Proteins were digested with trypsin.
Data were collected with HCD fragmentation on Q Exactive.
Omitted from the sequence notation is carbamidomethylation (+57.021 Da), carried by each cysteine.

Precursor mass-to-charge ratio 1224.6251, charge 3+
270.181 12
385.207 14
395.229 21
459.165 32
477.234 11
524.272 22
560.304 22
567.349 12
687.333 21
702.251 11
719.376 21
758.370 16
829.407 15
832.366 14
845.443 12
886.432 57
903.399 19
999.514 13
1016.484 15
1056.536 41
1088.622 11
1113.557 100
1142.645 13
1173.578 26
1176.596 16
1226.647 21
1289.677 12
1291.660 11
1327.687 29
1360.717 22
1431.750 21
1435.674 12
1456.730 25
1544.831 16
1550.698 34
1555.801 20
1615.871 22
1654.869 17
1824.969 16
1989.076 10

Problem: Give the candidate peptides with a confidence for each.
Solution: DLFTKNPDEIFDDPSIGIVVETIGGIGAAYEFTK (secure)

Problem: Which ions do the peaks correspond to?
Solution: 270.18 -> int(GIV) | 395.23 -> y3 | 477.23 -> b4 | 524.27 -> y4 | 567.35 -> int(PSIGIV) | 687.33 -> y5 | 719.38 -> b6 | 758.37 -> y6 | 829.41 -> y7 | 886.43 -> y8 | 999.51 -> y9 | 1056.54 -> y10 | 1113.56 -> y11 | 1173.58 -> b10 | 1176.60 -> y23^2+ | 1226.65 -> y12 | 1327.69 -> y13 | 1435.67 -> b12 | 1456.73 -> y14 | 1550.70 -> b13 | 1555.80 -> y15 | 1654.87 -> y16 | 1824.97 -> y18

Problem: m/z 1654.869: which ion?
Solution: What appears at m/z 1654.869 is y16, namely the last 16 residues (VVETIGGIGAAYEFTK), charge 1+.

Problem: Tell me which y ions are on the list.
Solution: y3, y4, y5, y6, y7, y8, y9, y10, y11, y12, y13, y14, y15, y16, y18 and y23.

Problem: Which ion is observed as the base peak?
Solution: m/z 1113.557 is labelled y11, which refers to the last 11 residues (GGIGAAYEFTK), charge 1+.

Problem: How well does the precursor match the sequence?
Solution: The theoretical m/z is 1224.6171, which gives an error of +6.5 ppm.